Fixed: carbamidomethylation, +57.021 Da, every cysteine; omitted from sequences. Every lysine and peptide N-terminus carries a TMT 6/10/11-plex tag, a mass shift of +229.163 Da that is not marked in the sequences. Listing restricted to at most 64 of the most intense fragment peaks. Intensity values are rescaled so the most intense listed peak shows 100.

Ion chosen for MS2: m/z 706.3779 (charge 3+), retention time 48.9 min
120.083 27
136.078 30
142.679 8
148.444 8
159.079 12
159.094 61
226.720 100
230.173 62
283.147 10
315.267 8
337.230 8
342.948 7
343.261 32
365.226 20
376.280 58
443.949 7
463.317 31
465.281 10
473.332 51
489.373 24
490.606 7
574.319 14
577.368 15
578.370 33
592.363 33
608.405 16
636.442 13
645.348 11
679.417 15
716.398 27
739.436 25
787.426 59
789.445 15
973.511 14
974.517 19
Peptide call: TQDAAAWLEYFESK 99%
Theoretical neutral mass: 2116.0883 Da; Bond coverage: 9 of 13; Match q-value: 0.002; Neutral mass: 2116.112 Da; Stretches of unproven order: T1-D3, L8-Y10
Ions assigned: cleaved tag = 230.173, immonium W = 159.094, b6 = 787.426, y1 = 376.280, y3 = 592.363, y2 = 463.317, immonium Y = 136.078, b5 = 716.398, immonium F = 120.083, y4 = 739.436, b3 = 574.319, b7 = 973.511, b4 = 645.348

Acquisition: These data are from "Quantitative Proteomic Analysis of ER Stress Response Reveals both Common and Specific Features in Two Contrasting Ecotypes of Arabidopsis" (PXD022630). Species sampled: Arabidopsis thaliana. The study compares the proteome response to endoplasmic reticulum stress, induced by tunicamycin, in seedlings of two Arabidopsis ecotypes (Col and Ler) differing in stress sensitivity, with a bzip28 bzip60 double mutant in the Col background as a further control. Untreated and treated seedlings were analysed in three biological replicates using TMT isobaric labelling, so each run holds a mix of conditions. Protease used: trypsin. These are HCD spectra acquired on Q Exactive.